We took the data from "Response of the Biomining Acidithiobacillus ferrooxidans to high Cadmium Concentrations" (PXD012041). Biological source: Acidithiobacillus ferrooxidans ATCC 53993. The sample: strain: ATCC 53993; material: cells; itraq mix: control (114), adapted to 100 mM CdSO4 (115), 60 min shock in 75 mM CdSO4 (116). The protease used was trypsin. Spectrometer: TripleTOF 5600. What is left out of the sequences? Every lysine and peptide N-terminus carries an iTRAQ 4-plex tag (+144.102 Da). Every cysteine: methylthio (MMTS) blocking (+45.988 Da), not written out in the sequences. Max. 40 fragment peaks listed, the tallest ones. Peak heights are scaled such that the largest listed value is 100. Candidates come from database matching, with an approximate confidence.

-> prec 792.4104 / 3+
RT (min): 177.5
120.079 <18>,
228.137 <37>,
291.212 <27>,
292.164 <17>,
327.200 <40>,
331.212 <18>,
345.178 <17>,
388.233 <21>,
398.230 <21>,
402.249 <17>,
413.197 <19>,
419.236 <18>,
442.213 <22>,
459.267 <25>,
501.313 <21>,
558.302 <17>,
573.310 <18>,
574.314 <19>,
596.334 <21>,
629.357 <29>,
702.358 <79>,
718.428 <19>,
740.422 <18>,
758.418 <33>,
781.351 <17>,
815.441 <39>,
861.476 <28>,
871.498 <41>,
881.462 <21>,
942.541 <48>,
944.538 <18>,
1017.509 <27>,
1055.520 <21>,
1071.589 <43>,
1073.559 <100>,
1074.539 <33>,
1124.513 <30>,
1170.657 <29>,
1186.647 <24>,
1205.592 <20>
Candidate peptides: {"NLSNEISDGMVEALEQAVVGR": "very strong"}
Modified residues: only the fixed ones; Monoisotopic mass: 2374.1920 Da; Explained intensity: 40%; Cleavages seen: 13 of 20; Source protein: Oligoendopeptidase F (DN052_09705, A0A2W1KG32); Precursor neutral mass: 2374.209 Da
Annotation:
* 331.212 = y3
* 459.267 = b3
* 501.313 = y5
* 573.310 = b4
* 702.358 = b5
* 758.418 = y7
* 815.441 = b6
* 871.498 = y8
* 942.541 = y9
* 1017.509 = b8
* 1071.589 = y10
* 1074.539 = b9
* 1170.657 = y11